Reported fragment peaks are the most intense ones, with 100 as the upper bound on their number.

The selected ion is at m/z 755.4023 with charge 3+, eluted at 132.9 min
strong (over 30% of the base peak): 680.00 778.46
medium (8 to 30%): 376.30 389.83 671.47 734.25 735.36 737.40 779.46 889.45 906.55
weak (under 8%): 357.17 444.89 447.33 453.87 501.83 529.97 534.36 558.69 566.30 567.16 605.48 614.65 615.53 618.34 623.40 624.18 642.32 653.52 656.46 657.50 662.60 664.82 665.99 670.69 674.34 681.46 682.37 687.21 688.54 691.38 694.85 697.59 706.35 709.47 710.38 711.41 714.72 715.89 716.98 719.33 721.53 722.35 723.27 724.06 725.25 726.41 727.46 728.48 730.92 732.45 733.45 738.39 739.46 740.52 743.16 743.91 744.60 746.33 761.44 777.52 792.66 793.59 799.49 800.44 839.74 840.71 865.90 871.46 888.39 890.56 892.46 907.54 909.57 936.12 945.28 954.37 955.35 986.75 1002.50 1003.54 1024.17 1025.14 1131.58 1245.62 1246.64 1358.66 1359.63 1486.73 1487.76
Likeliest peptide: (tmt)-GQDGSSQIENIQPFSAK(tmt), probability 99%
Chemical formula: C92[13C]8H160N24[15N]2O33
Calculated mass: 2263.1850 Da
Mass error: +0.0 ppm
Share of listed intensity explained: 63%
Bonds covered: 11 of 16
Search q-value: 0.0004
Observed mass: 2263.185 Da
What each peak is: 376.30 y1 +K(tmt), 447.33 y2 +A, 534.36 y3 +S, 681.46 y4 +F, 778.46 y5 +P, 389.83 y5^2, 906.55 y6 +Q, 453.87 y6^2, 688.54 y10^2, 674.34 b5, 889.45 b7 +SQ, 1002.50 b8 +I, 1131.58 b9 +E, 566.30 b9^2, 1245.62 b10 +N, 1358.66 b11 +I, 680.00 b11^2, 1486.73 b12 +Q, 865.90 b14^2 +PF, 909.57 b15^2 +S, 936.12 b16-H2O^2, 735.36 b12-H2O^2 or b12-NH3^2, 682.37 y4 M+1, 779.46 y5 M+1, 890.56 b7 M+1, 907.54 y6 M+1, 1003.54 b8 M+1, 1246.64 b10 M+1, 1359.63 b11 M+1, 1487.76 b12 M+1

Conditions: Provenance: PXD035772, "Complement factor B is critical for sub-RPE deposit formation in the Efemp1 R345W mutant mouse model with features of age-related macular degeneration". The biological source of the sample is Mus musculus. Peptides were produced with trypsin as the protease. Instrument: Orbitrap Fusion Lumos (fragmentation by CID). Fragments were measured at unit resolution, so match them within 0.5 m/z.